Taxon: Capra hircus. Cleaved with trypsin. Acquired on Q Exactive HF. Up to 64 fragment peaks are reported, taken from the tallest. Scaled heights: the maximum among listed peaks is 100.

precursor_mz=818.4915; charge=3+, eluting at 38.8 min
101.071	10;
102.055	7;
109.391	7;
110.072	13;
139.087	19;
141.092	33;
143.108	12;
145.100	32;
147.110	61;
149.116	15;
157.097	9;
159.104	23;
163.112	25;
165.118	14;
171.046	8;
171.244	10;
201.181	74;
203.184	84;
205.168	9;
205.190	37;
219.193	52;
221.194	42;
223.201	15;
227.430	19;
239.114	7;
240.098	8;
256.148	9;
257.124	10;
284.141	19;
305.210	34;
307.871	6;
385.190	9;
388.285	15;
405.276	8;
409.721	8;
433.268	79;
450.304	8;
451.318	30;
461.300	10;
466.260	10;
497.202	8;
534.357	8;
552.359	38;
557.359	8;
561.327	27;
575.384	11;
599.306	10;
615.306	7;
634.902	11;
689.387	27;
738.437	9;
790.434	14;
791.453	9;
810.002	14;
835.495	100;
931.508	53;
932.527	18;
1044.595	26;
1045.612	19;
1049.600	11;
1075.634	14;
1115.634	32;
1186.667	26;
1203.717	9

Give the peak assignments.
immonium Q	101.07
immonium E	102.06
cleaved tag	305.21
a(1)	405.28
b(1)	433.27
y(1)	451.32
y(2)-H2O	534.36
y(2)	552.36
b(2)	561.33
b(3)	689.39
y(3)	738.44
y(4)	835.50
b(5)	931.51
b(6)	1044.60
b(7)	1115.63
b(8)	1186.67

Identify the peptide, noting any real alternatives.
1. [iTRAQ8plex]-QQQEILAAK[iTRAQ8plex]PWTK[iTRAQ8plex] | secure

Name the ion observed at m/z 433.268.
At m/z 433.268 the ion is b(1), which denotes the first residue (Q), charge 1+.